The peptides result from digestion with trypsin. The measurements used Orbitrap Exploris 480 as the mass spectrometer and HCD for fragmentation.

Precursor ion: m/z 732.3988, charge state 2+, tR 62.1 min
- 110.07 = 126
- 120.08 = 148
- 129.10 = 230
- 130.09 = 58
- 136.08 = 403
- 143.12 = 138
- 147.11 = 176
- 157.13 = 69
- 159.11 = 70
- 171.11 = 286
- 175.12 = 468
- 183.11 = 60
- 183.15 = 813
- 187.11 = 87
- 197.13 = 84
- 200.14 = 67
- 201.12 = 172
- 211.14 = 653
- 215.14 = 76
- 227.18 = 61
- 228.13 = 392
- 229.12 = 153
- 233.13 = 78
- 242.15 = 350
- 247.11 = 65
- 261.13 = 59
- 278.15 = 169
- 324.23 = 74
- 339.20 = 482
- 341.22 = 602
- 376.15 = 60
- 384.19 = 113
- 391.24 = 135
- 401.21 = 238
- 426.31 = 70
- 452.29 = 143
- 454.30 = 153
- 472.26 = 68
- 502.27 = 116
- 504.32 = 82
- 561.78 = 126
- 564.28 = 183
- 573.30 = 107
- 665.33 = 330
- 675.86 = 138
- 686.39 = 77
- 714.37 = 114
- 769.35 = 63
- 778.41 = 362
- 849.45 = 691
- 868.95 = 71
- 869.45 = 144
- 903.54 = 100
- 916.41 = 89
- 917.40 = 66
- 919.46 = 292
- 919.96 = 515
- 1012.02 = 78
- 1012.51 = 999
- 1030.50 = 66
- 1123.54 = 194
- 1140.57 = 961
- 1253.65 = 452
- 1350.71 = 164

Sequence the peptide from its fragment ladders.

The precursor ion (m/z 732.3988, charge 2+) has a neutral mass of 1462.783 Da.

y ions read from the C-terminal end; the starting point is water plus a proton (19.018):
y1 175.12: +156.10 = R
y3 401.21: +226.09 = perhaps E + P (order unknown)
y4 564.28: +163.07 = Y
y5 665.33: +101.05 = T
y6 778.41: +113.08 = L/I
y7 849.45: +71.04 = A
y8 1012.51: +163.06 = Y
y9 1140.57: +128.06 = Q
y10 1253.65: +113.08 = L/I
y11 1350.71: +97.06 = P
Delta mass, final y ion to intact peptide (MH+): 113.08 = L/I

The b ladder begins at 1.007 (a proton) and is read from the N-terminus:
b2 211.14: +210.13 = perhaps L/I + P (order unknown)
b3 324.23: +113.09 = L/I
b4 452.29: +128.06 = Q
b6 686.39: +234.10 = perhaps A + Y, or F + S, or H + P (order unknown)

Reading, N- to C-terminus: LPLQYALTY{226.09}R (unresolved stretches are given as masses). Each L may be isoleucine.

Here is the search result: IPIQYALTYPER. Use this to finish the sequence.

PE accounts for the 226.09 gap (calc. 226.095).
The whole peptide comes to 1462.782 Da, against 1462.783 measured.

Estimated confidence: 0.99
Explained peaks:
y1 175.12
y3 401.21
y4 564.28
y5 665.33
y6 778.41
y7 849.45
y8 1012.51
y9 1140.57
y10 1253.65
y11 1350.71
y11²⁺ 675.86
b2 211.14
b3 324.23
b4 452.29
b6 686.39
y3-NH3 384.19
y9-NH3 1123.54
y9-H2O²⁺ 561.78
a2 183.15
internal-LT-H2O 197.13
internal-LT 215.14
internal-YP-CO 233.13
internal-IQ 242.15
internal-YP 261.13
internal-PIQ 339.20
internal-PIQY 502.27
internal-PIQYA 573.30
Y immonium 136.08